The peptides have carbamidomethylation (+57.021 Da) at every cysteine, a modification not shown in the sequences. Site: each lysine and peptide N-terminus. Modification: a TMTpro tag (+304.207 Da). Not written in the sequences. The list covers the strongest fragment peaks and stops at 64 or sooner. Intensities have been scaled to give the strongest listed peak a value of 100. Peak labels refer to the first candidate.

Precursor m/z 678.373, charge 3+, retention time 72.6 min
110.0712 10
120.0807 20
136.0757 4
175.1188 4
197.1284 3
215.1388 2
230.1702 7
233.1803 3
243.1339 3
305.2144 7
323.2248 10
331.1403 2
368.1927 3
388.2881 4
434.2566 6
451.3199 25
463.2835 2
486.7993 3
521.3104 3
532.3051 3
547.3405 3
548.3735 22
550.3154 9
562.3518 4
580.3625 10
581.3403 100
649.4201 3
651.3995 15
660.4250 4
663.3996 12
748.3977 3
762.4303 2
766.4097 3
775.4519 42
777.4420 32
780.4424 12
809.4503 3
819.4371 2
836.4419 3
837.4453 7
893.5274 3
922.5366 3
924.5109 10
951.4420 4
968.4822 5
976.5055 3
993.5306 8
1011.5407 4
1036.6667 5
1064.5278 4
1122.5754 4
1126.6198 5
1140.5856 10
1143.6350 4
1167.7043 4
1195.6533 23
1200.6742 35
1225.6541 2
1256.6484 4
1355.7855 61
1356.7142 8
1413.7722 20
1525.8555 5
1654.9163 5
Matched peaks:
  451.32 y1 +K
  580.36 y2 +E
  651.40 y3 +A
  780.44 y4 +E
  893.53 y5 +I
  463.28 b2 +AS
  550.32 b3 +S
  663.40 b4 +L
  777.44 b5 +N
  924.51 b6 +F
  1011.54 b7 +S
  1140.59 b8 +E
  562.35 y2-H2O
  762.43 y4-H2O
  532.31 b3-H2O
  993.53 b7-H2O
  1122.58 b8-H2O
  120.08 imm. F
  305.21 intact tag
Peptide call: ASSLNFSEIEAEK, high, 99%
Monoisotopic mass: 2032.0974 Da | Matched intensity: 29% | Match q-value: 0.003 | Cleavage: one end was not made by the enzyme

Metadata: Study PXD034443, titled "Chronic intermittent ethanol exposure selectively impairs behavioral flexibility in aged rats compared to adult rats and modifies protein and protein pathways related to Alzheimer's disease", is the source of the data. Biological source: Rattus norvegicus. Conditions of this sample: material: hippocampus; time: young adult (8 weeks old at start); tmt mix: ethanol gavage and water gavage rats; fraction: 22. The proteins had been digested by trypsin. Mass spectrometer used: Q Exactive HF.